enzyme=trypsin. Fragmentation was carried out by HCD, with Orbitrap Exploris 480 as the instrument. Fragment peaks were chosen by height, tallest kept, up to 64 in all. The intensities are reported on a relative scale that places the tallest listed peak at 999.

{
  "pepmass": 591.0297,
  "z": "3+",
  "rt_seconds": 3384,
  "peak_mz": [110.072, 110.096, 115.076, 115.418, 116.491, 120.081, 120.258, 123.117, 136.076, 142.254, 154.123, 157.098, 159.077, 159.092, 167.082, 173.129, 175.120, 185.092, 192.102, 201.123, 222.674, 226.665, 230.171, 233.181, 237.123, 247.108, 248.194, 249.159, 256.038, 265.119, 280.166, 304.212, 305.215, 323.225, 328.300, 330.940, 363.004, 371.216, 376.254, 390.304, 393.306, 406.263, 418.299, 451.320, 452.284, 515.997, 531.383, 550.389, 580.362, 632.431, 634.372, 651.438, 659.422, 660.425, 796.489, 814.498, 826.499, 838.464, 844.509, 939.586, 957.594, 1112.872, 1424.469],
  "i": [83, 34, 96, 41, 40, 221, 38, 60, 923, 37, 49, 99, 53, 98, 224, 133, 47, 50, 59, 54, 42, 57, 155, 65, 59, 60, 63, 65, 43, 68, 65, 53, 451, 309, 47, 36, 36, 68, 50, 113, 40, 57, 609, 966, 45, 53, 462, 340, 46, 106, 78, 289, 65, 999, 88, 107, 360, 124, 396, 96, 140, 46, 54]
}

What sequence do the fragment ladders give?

Precursor m/z = 591.0297, charge = 3+, neutral mass = 1770.067 Da.

y series read C-terminus first; origin at water plus a proton (19.018):
y1 451.320: +432.302 = K(+304.21)
y2 550.389: +99.069 = V
y3 651.438: +101.049 = T
y4 814.498: +163.060 = Y
Delta (MH+ - last y): 956.58 = unidentified residues

b fragments, read from the N-terminus, starting with one proton (1.007):
b1 418.299: +417.292 = L/I with the terminal +304.21
b2 531.383: +113.084 = L/I
b3 660.425: +129.042 = E
b5 844.509: +184.084 = a gap that may be P + S (this step gives no order)
b6 957.594: +113.085 = L/I

Combined: (+304.21)-LLE<184.084>LYTVK(+304.21). These steps give only the mass of each gap. Mass does not tell L from I, so L stands for either.

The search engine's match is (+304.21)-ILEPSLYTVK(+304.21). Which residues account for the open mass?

PS weighs 184.085, for the gap of 184.084.
Whole peptide: calculated 1770.079 Da, measured 1770.067.

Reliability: 0.99
Marked peaks:
| m/z | ion |
|---|---|
| 451.320 | y1 +K(+304.21) |
| 550.389 | y2 +V |
| 651.438 | y3 +T |
| 814.498 | y4 +Y |
| 418.299 | b1 +(+304.21)-I |
| 531.383 | b2 +L |
| 660.425 | b3 +E |
| 844.509 | b5 +PS |
| 957.594 | b6 +L |
| 796.489 | y4-18 |
| 826.499 | b5-18 |
| 939.586 | b6-18 |
| 390.304 | a1 |
| 632.431 | a3 |
| 157.098 | internal-PS-28 |
| 167.082 | internal-PS-18 |
| 173.129 | internal-SL-28 |
| 185.092 | internal-PS |
| 201.123 | internal-SL |
| 237.123 | internal-YT-28 |
| 247.108 | internal-YT-18 |
| 265.119 | internal-YT |
| 136.076 | immonium Y |
| 305.215 | cleaved tag |